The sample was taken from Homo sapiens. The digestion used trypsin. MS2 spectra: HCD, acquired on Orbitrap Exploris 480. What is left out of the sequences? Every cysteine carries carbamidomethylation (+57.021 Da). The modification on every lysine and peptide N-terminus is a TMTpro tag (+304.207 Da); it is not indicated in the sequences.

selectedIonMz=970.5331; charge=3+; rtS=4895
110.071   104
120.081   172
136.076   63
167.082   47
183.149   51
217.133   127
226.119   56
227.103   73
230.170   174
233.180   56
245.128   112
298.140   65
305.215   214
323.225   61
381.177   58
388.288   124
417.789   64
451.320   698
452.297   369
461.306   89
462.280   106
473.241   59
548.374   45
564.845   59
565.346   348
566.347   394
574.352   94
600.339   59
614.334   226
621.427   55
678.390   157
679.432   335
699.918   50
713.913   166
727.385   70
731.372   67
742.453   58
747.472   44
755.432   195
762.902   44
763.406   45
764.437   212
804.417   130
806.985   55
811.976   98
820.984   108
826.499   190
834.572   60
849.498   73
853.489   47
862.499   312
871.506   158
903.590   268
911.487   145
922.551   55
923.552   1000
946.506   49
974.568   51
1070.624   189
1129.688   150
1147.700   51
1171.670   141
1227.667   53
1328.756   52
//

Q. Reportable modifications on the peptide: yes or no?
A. Yes. To be listed: phosphorylation on S3.

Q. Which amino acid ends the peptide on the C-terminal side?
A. Lysine, K.

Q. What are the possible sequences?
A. PKS[Phospho]PEPEATLTFPFLDK (99%)

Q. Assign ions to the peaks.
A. 451.320 (y1); 566.347 (y2); 679.432 (y3); 826.499 (y4); 923.552 (y5); 462.280 (y5(2+)); 1070.624 (y6); 1171.670 (y7); 834.572 (b2); 417.789 (b2(2+)); 1227.667 (b5); 614.334 (b5(2+)); 727.385 (b7(2+)); 762.902 (b8(2+)); 946.506 (y14-17(2+)); 903.590 (b3-98); 452.297 (b3-98(2+)); 1129.688 (b5-98); 565.346 (b5-98(2+)); 678.390 (b7-98(2+)); 713.913 (b8-98(2+)); 764.437 (b9-98(2+)); 804.417 (b9-18(2+)); 820.984 (b10-98(2+)); 871.506 (b11-98(2+)); 911.487 (b11-18(2+)); 217.133 (int FP-28); 227.103 (int PE); 245.128 (int FP); 298.140 (int PEA); 473.241 (int PFLD); 120.081 (immonium F); 305.215 (cleaved tag); 763.406 (b8(2+) M+1)

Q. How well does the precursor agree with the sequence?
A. Against the calculated m/z of 970.5342, the error is -1.2 ppm.

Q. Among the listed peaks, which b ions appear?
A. b2, b5, b7 and b8.

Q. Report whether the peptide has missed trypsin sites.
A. 1 skipped, after K2.